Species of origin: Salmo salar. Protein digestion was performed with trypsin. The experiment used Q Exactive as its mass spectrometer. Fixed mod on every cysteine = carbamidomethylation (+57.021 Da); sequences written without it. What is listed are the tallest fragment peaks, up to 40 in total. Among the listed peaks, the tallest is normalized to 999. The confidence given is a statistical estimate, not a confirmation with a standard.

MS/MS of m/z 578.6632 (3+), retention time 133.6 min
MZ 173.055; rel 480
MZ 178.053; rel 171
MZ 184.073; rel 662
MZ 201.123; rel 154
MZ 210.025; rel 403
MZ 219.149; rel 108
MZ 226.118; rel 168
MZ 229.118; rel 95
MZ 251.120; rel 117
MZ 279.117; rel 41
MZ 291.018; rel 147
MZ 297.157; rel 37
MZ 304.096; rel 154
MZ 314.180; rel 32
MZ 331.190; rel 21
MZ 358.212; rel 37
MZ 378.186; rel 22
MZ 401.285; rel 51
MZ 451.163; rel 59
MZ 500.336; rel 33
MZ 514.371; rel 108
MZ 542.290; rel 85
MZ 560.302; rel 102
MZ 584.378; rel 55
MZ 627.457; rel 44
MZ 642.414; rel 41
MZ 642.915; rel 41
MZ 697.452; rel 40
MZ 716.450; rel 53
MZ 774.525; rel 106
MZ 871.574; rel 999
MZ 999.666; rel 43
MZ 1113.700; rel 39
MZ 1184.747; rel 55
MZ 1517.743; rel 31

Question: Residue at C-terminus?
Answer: Arginine, i.e. R.

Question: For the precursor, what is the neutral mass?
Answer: A neutral mass of 1732.968 Da follows from (m/z − 1.00728) × 3.

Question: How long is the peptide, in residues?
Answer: Its length is 14 residues.

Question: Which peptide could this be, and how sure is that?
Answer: (carb)-EMFVANKPFLLLIR
Reliability: fairly confident

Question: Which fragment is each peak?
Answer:
- 173.055: b1
- 251.120: int MF-CO
- 279.117: int MF
- 304.096: b2
- 314.180: int ANK
- 358.212: int PFL
- 378.186: int MFV
- 401.285: y3
- 451.163: b3
- 500.336: y8++
- 514.371: y4
- 584.378: int PFLLL
- 627.457: y5
- 642.414: y11++
- 642.915: y11++ isotope
- 774.525: y6
- 871.574: y7
- 999.666: y8
- 1113.700: y9
- 1184.747: y10